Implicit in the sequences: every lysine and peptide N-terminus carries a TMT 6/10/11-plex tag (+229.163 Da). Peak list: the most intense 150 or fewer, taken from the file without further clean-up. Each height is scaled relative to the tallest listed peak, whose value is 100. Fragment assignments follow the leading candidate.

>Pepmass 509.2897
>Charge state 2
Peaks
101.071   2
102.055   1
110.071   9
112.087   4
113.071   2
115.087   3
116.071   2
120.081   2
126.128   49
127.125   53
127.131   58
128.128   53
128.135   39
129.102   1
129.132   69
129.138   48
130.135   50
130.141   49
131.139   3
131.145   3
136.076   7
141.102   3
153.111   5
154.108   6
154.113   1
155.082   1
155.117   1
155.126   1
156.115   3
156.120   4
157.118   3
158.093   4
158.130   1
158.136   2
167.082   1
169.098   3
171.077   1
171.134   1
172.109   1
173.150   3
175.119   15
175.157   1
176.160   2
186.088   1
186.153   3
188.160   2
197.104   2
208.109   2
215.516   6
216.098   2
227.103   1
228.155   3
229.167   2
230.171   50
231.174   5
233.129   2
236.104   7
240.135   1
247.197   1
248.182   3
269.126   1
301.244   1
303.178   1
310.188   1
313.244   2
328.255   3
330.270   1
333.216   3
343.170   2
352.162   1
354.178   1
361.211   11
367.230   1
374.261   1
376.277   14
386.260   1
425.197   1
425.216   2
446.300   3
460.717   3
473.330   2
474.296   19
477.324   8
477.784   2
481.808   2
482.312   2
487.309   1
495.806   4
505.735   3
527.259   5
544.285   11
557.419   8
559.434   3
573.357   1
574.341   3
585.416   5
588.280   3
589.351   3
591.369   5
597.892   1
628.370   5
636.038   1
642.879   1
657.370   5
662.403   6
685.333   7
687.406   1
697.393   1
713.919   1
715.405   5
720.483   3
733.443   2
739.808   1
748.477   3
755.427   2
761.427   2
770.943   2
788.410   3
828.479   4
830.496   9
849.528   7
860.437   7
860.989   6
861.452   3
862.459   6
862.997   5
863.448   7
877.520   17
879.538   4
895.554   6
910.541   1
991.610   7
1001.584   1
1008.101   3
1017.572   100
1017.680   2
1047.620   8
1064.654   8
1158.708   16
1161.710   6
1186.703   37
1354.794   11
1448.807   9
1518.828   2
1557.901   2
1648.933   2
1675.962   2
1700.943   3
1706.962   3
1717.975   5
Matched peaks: y1 +R 175.119; y2 +Q 303.178; y5 +PGS 544.285; y6 +I 657.370; b1 +M 361.211; b2 +I 474.296; b4 +PG 628.370; b5 +S 715.405; y1-NH3 158.093; y5-NH3 527.259; b5-H2O 697.393; a1 333.216; a2 446.300; a5 687.406; parent 1017.572; imm(Q) 101.071; imm(R-NH3) 112.087; whole tag 230.171; reporter ion 126.128; reporter ion 127.125; reporter ion 127.131; reporter ion 128.128; reporter ion 128.135; reporter ion 129.132; reporter ion 129.138; reporter ion 130.135; reporter ion 130.141; reporter ion 131.139; reporter ion 131.145; whole tag 13C 231.174
Sequence: MIPGSQR
ID confidence: 0.90
PTMs: only the fixed ones; Elemental formula: C40[13C]4H77N12[15N]O12S; Precursor mass error: +0.8 ppm; Matched intensity: 62%; Cleavages seen: 5 of 6; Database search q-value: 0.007; Protein: B-cell CLL/lymphoma 9 protein (BCL9, O00512); Residues: 661-667; Taxon: Homo sapiens; Precursor neutral mass: 1016.565 Da; Residues whose order the peaks leave open: P3-G4

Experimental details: Sampled organism(s): Homo sapiens. Recorded for this sample: strain: iPSC line with NKX2-1 GFP and SFTPC tdTomato reporters; material: iPSC-derived alveolar epithelial type 2 cells; genotype: doxycycline-inducible KRAS G12D in AAVS1; extract: whole proteome; tmt mix: doxycycline vs vehicle. Protein cleavage by trypsin. Run on Q Exactive HF-X. The software merged each recognised isotope cluster into one peak at charge 1.